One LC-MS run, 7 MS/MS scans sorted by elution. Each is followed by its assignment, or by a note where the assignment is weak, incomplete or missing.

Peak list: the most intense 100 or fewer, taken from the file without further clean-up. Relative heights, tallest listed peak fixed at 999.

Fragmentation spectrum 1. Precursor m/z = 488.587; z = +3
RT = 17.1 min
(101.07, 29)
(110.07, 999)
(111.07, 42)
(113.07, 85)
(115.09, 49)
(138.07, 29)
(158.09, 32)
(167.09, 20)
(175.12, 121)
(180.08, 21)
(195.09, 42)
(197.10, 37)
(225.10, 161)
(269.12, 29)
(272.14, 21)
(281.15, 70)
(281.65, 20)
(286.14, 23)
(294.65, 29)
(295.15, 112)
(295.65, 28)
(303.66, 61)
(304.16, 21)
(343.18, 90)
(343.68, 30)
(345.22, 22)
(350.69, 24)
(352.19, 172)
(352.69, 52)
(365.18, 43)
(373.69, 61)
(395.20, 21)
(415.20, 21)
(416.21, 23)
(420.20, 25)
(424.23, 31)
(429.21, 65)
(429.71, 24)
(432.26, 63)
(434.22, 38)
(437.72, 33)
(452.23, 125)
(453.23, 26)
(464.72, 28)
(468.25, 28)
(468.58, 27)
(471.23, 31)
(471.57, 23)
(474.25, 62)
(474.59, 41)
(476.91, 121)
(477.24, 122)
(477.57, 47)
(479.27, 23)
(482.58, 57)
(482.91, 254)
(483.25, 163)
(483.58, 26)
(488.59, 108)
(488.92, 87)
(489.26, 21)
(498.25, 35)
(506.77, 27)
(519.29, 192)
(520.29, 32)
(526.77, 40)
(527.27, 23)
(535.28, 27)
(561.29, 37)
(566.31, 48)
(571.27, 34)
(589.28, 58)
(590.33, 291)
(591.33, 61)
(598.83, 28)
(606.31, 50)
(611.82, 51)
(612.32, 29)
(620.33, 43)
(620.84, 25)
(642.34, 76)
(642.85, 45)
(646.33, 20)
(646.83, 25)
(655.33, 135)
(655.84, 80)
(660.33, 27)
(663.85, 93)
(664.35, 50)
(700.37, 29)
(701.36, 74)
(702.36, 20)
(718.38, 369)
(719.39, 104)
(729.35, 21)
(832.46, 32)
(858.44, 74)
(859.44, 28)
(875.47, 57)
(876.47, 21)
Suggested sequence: HSGIGHR[+0.9840]QASSAVR, 90%
Elemental formula: C59H98N24O20
Intensity explained: 74%
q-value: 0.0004
Protein match: Filaggrin (FLG, P20930)
Marked peaks: [(101.07, "imm Q"), (110.07, "imm H"), (111.07, "imm H 13C"), (158.09, "y1-NH3"), (167.09, "GH-CO internal"), (175.12, "y1"), (195.09, "GH internal"), (197.10, "a2"), (225.10, "b2"), (286.14, "b6-H2O^2+"), (295.15, "b6^2+"), (295.65, "b6^2+ 13C"), (345.22, "y3"), (350.69, "y7-H2O^2+"), (365.18, "b7-NH3^2+"), (373.69, "b7^2+"), (395.20, "b4"), (424.23, "a5"), (429.21, "b8-NH3^2+"), (432.26, "y4"), (434.22, "b5-H2O"), (437.72, "b8^2+"), (452.23, "b5"), (453.23, "b5 13C"), (464.72, "b9-NH3^2+"), (482.58, "precursor-H2O^3+"), (482.91, "precursor-NH3^3+"), (483.25, "precursor-NH3^3+ 13C"), (483.58, "precursor-NH3^3+ 13C2"), (488.59, "precursor^3+"), (488.92, "precursor^3+ 13C"), (489.26, "precursor^3+ 13C2"), (498.25, "y9-NH3^2+"), (506.77, "y9^2+"), (519.29, "y5"), (520.29, "y5 13C"), (526.77, "y10-NH3^2+"), (527.27, "y10-NH3^2+ 13C"), (535.28, "y10^2+"), (561.29, "a6"), (571.27, "b6-H2O"), (589.28, "b6"), (590.33, "y6"), (591.33, "y6 13C"), (611.82, "y12-NH3^2+"), (612.32, "y12-NH3^2+ 13C"), (620.33, "y12^2+"), (620.84, "y12^2+ 13C"), (655.33, "y13-NH3^2+"), (655.84, "y13-NH3^2+ 13C"), (663.85, "y13^2+"), (664.35, "y13^2+ 13C"), (700.37, "y7-H2O"), (701.36, "y7-NH3"), (702.36, "y7-NH3 13C"), (718.38, "y7"), (719.39, "y7 13C"), (729.35, "b7-NH3"), (858.44, "y8-NH3"), (859.44, "y8-NH3 13C"), (875.47, "y8"), (876.47, "y8 13C")]

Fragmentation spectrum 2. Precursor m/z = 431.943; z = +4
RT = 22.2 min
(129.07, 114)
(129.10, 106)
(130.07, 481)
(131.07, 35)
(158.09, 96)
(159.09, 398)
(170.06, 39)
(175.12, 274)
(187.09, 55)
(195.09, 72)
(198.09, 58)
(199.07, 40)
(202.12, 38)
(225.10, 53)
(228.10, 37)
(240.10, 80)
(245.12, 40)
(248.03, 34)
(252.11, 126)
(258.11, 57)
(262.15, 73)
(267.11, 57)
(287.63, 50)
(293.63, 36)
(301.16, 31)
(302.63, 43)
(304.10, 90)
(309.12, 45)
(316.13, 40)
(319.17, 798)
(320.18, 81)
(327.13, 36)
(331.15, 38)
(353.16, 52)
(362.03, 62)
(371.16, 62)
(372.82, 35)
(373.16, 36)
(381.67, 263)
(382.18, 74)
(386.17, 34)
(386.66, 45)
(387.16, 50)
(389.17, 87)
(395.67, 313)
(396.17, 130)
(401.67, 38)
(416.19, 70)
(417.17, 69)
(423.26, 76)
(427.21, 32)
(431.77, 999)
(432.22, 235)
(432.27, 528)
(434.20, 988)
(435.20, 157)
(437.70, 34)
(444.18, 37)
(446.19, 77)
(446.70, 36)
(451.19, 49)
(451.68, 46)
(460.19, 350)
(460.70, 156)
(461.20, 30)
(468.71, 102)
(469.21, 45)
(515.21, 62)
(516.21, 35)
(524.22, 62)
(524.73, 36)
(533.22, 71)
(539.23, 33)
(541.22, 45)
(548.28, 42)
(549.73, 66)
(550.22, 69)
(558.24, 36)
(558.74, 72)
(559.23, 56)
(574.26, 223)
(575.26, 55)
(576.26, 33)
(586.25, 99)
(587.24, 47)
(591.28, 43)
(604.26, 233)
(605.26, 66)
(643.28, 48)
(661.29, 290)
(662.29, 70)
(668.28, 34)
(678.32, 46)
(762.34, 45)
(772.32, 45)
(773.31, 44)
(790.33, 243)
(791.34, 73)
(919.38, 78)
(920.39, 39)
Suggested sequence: NHHGSAWEQ[+0.9840]SRDGSR, 60%; or NHHGSAWEQSRDGSR as its M+1 isotope, 30%
Protein match: Filaggrin (FLG, P20930)
Marked peaks (first sequence): [(158.09, "y1-NH3"), (159.09, "imm W"), (175.12, "y1"), (195.09, "b3^2+"), (245.12, "y2-NH3"), (252.11, "b2"), (262.15, "y2"), (267.11, "b5^2+"), (293.63, "b6-H2O^2+"), (301.16, "y3-H2O"), (302.63, "b6^2+"), (316.13, "WE internal"), (319.17, "y3"), (320.18, "y3 13C"), (353.16, "HGSA internal"), (371.16, "b3-H2O"), (386.66, "b7-H2O^2+"), (387.16, "b7-NH3^2+"), (389.17, "b3"), (395.67, "b7^2+"), (396.17, "b7^2+ 13C"), (416.19, "y4-H2O"), (417.17, "y4-NH3"), (434.20, "y4"), (435.20, "y4 13C"), (446.19, "b4"), (451.19, "b8-H2O^2+"), (451.68, "b8-NH3^2+"), (460.19, "b8^2+"), (460.70, "b8^2+ 13C"), (461.20, "b8^2+ 13C2"), (515.21, "b5-H2O"), (516.21, "AWEQ[+0.9840] internal"), (533.22, "b5"), (576.26, "a6"), (586.25, "b6-H2O"), (604.26, "b6"), (605.26, "b6 13C"), (762.34, "a7"), (790.33, "b7"), (791.34, "b7 13C"), (919.38, "b8"), (920.39, "b8 13C")]

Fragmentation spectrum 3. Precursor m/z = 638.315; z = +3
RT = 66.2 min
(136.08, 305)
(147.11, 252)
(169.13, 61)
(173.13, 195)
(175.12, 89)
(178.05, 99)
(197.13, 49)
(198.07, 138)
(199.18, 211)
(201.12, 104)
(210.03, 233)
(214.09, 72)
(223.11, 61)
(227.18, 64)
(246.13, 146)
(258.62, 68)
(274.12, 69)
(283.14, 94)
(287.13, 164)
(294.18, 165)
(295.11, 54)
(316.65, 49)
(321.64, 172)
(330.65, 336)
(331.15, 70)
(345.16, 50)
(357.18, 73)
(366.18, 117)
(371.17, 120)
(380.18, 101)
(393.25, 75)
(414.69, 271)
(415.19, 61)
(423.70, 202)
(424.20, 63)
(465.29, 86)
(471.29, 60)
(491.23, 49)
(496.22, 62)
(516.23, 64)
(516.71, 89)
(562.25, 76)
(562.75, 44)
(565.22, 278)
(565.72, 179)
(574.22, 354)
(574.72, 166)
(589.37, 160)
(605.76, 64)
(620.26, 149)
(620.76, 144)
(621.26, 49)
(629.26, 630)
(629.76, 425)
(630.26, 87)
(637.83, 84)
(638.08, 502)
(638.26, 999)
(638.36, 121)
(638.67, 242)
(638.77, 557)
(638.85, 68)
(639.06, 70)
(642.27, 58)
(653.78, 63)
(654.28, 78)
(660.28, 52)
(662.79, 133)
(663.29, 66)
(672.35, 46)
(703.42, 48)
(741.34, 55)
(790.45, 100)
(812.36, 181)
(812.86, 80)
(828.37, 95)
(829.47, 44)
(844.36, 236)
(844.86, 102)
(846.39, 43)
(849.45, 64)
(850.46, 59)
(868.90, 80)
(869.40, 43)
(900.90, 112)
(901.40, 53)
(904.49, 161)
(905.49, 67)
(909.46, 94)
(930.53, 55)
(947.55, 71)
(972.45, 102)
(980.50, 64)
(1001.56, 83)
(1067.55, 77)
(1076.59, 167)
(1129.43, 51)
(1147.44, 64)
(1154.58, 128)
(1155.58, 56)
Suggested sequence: [+26.0157]-HSQHGSVSYNSNPVVFK, 55%
Marked peaks: [(136.08, "imm Y"), (147.11, "y1"), (197.13, "y3^2+"), (258.62, "b4^2+"), (287.13, "b5^2+"), (294.18, "y2"), (321.64, "b6-H2O^2+"), (330.65, "b6^2+"), (331.15, "b6^2+ 13C"), (371.17, "b7-H2O^2+"), (380.18, "b7^2+"), (393.25, "y3"), (414.69, "b8-H2O^2+"), (415.19, "b8-H2O^2+ 13C"), (423.70, "b8^2+"), (424.20, "b8^2+ 13C"), (496.22, "b9-H2O^2+"), (516.23, "b4"), (562.25, "b10^2+"), (562.75, "b10^2+ 13C"), (589.37, "y5"), (642.27, "b6-H2O"), (653.78, "b12-H2O^2+"), (654.28, "b12-NH3^2+"), (660.28, "b6"), (662.79, "b12^2+"), (663.29, "b12^2+ 13C"), (703.42, "y6"), (741.34, "b7-H2O"), (790.45, "y7"), (828.37, "b8-H2O"), (846.39, "b8"), (904.49, "y8"), (905.49, "y8 13C"), (1067.55, "y9"), (1154.58, "y10"), (1155.58, "y10 13C")]

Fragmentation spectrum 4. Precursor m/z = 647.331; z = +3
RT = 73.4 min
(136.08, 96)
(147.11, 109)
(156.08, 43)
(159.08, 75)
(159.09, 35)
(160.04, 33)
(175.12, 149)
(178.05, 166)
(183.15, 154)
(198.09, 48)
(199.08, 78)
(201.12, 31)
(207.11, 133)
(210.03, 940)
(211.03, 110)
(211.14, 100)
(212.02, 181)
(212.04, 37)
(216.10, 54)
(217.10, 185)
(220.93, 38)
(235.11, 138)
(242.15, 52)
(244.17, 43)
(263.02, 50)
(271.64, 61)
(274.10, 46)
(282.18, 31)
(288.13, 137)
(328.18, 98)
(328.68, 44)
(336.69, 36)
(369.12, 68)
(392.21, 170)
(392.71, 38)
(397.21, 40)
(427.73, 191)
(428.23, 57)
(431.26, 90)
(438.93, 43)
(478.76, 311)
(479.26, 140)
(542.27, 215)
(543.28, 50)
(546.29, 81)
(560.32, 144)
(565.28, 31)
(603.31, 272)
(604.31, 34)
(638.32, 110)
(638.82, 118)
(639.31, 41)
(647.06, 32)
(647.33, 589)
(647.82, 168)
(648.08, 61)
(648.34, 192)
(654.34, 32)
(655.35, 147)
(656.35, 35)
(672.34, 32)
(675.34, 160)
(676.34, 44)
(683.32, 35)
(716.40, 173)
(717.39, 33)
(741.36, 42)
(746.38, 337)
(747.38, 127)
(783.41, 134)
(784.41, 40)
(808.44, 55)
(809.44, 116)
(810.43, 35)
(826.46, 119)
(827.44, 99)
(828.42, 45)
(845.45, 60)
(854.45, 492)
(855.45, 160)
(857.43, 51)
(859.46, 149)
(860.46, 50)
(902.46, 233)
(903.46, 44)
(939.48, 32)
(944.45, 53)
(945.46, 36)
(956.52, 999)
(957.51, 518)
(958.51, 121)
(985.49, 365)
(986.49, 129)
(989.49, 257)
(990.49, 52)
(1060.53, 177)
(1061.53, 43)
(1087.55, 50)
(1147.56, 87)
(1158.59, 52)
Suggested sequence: none found

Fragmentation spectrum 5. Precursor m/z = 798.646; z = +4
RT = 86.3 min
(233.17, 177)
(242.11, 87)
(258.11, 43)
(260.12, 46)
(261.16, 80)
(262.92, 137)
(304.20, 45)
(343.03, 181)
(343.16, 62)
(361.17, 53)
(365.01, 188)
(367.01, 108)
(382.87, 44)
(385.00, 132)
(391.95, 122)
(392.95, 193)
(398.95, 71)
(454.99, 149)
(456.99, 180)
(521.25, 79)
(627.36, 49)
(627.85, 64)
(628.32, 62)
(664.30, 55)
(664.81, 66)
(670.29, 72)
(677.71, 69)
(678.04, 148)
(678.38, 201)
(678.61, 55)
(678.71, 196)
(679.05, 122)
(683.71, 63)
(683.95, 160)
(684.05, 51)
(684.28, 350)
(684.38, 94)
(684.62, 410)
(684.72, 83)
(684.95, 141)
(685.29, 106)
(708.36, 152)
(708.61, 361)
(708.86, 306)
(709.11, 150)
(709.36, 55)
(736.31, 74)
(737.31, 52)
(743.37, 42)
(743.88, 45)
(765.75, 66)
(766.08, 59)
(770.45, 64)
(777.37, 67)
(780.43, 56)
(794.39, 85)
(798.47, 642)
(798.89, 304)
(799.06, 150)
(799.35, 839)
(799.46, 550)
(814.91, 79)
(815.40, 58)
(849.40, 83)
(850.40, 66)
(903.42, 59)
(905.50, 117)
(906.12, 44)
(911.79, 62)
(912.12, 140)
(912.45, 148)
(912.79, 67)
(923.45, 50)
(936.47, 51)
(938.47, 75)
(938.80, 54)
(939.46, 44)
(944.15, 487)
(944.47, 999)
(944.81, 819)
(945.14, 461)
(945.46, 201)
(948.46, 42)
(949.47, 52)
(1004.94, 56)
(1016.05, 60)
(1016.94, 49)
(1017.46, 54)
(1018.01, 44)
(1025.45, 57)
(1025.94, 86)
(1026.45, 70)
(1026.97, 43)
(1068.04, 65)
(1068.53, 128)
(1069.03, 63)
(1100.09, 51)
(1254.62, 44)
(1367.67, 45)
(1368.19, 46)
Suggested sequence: TTGTPPDSSLVTYELHSRPEQDKFSQ[+0.9840]AAK, 70%; or TTGTPPDSSLVTYELHSRPEQ[+0.9840]DKFSQAAK, 5%
Marked peaks (first sequence): [(242.11, "b3-H2O"), (260.12, "b3"), (343.16, "b4-H2O"), (361.17, "b4"), (780.43, "y7"), (794.39, "precursor-NH3^4+"), (912.12, "y24^3+"), (912.45, "y24^3+ 13C"), (912.79, "y24^3+ 13C2"), (936.47, "y16^2+"), (939.46, "b10-H2O"), (944.47, "y25^3+"), (944.81, "y25^3+ 13C"), (945.14, "y25^3+ 13C2"), (945.46, "y25^3+ 13C3"), (1018.01, "y17^2+"), (1068.53, "y18^2+"), (1069.03, "y18^2+ 13C"), (1367.67, "y24^2+")]

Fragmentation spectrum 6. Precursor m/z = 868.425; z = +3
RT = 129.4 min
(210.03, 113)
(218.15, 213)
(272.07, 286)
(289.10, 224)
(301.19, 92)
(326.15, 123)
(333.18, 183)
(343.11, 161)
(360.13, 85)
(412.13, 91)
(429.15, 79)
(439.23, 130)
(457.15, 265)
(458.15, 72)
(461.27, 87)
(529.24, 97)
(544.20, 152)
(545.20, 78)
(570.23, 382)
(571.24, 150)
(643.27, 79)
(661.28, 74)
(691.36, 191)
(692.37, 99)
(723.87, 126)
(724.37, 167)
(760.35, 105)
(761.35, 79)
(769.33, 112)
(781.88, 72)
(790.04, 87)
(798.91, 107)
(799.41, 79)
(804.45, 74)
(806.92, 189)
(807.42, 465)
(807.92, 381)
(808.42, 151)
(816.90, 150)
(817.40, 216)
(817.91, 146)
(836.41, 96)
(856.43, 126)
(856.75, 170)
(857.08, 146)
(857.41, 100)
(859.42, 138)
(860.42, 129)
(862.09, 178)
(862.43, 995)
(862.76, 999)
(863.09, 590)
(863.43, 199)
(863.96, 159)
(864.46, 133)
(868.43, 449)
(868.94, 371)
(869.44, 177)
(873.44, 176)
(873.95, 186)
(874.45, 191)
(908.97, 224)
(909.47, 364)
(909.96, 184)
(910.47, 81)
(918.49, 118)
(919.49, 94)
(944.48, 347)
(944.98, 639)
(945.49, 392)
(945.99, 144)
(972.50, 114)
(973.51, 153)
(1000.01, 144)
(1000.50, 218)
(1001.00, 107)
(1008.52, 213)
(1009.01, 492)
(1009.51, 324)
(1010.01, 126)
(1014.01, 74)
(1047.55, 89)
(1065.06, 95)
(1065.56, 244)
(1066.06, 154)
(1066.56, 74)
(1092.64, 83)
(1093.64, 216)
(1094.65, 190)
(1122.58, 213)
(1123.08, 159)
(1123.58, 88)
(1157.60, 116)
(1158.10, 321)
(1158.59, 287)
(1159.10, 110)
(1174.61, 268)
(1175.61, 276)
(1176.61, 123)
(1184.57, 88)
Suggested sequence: QC[+57.0215]ANLQAAIADAEQRGEMALKDAK as its M+1 isotope, 65%; or QC[+57.0215]ANLQ[+0.9840]AAIADAEQRGEMALKDAK, 25%
Marked peaks (first sequence): [(218.15, "y2"), (272.07, "b2-NH3"), (289.10, "b2"), (333.18, "y3"), (343.11, "b3-NH3"), (360.13, "b3"), (457.15, "b4-NH3"), (458.15, "b4-NH3 13C"), (461.27, "y4"), (570.23, "b5-NH3"), (571.24, "b5-NH3 13C"), (723.87, "y13^2+"), (724.37, "y13^2+ 13C"), (769.33, "b7-NH3"), (816.90, "y15^2+"), (817.40, "y15^2+ 13C"), (817.91, "y15^2+ 13C2"), (862.09, "precursor-H2O^3+"), (862.43, "precursor-NH3^3+"), (862.76, "precursor-NH3^3+ 13C"), (863.09, "precursor-NH3^3+ 13C2"), (863.43, "precursor-NH3^3+ 13C3"), (873.44, "y16^2+"), (873.95, "y16^2+ 13C"), (874.45, "y16^2+ 13C2"), (908.97, "y17^2+"), (909.47, "y17^2+ 13C"), (909.96, "y17^2+ 13C2"), (910.47, "y17^2+ 13C3"), (944.48, "y18^2+"), (944.98, "y18^2+ 13C"), (945.49, "y18^2+ 13C2"), (945.99, "y18^2+ 13C3"), (1000.01, "y19-NH3^2+"), (1000.50, "y19-NH3^2+ 13C"), (1001.00, "y19-NH3^2+ 13C2"), (1008.52, "y19^2+"), (1009.01, "y19^2+ 13C"), (1009.51, "y19^2+ 13C2"), (1010.01, "y19^2+ 13C3"), (1065.06, "y20^2+"), (1065.56, "y20^2+ 13C"), (1066.06, "y20^2+ 13C2"), (1066.56, "y20^2+ 13C3"), (1157.60, "y22^2+"), (1158.10, "y22^2+ 13C"), (1158.59, "y22^2+ 13C2"), (1159.10, "y22^2+ 13C3")]

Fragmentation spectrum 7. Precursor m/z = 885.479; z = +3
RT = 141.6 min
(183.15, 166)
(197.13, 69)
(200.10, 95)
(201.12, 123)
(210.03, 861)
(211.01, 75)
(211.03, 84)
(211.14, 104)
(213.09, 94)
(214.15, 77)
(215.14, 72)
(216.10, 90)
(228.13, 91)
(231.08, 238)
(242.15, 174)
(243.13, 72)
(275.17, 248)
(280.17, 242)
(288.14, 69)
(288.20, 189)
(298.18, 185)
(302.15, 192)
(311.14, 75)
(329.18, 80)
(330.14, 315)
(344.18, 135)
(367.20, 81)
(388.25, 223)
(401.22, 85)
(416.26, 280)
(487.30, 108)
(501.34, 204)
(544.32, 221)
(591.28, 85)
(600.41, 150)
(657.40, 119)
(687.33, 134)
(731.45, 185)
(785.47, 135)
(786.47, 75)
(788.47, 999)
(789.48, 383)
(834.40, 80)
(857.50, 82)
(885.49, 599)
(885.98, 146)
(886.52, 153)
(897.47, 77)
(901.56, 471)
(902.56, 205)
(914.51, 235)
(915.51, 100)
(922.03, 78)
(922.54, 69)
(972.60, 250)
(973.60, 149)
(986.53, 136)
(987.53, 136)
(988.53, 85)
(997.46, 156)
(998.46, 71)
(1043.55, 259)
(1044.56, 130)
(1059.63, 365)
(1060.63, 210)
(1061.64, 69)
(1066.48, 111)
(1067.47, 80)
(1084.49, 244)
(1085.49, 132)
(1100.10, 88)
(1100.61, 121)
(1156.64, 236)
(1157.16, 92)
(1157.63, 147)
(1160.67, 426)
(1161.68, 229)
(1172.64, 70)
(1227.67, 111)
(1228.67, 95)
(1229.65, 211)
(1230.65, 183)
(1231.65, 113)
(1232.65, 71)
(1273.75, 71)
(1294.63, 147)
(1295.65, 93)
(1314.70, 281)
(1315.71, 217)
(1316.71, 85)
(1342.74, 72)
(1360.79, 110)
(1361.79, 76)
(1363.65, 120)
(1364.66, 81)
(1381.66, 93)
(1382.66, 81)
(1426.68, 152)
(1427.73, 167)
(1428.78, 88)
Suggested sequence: SKEN[+0.9840]NIFYSPISITSALGMVLLGAK, 70%; or SKENN[+0.9840]IFYSPISITSALGMVLLGAK, 25%
Marked peaks (first sequence): [(201.12, "y2-NH3"), (242.15, "ALG internal"), (275.17, "y3"), (280.17, "SPI-H2O internal"), (288.14, "GMV internal"), (298.18, "SPI internal"), (329.18, "SALG internal"), (388.25, "y4"), (401.22, "LGMV internal"), (501.34, "y5"), (591.28, "b10^2+"), (600.41, "y6"), (687.33, "b6"), (731.45, "y7"), (788.47, "y8"), (789.48, "y8 13C"), (834.40, "b7"), (901.56, "y9"), (902.56, "y9 13C"), (972.60, "y10"), (973.60, "y10 13C"), (997.46, "b8"), (998.46, "b8 13C"), (1059.63, "y11"), (1060.63, "y11 13C"), (1066.48, "b9-H2O"), (1067.47, "b9-H2O 13C"), (1084.49, "b9"), (1085.49, "b9 13C"), (1160.67, "y12"), (1161.68, "y12 13C"), (1273.75, "y13"), (1294.63, "b11"), (1295.65, "b11 13C"), (1360.79, "y14"), (1361.79, "y14 13C"), (1363.65, "b12-H2O"), (1364.66, "b12-H2O 13C"), (1381.66, "b12"), (1382.66, "b12 13C")]

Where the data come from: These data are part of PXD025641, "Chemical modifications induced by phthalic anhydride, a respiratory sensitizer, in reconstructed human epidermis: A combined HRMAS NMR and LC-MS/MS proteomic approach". Derived from Homo sapiens. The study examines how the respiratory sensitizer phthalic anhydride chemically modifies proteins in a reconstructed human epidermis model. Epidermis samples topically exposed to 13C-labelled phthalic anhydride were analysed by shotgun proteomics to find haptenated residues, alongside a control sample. Conditions of this sample: material: reconstructed human epidermis. Digestion was done with trypsin. Measurements were performed with Q Exactive HF as the instrument.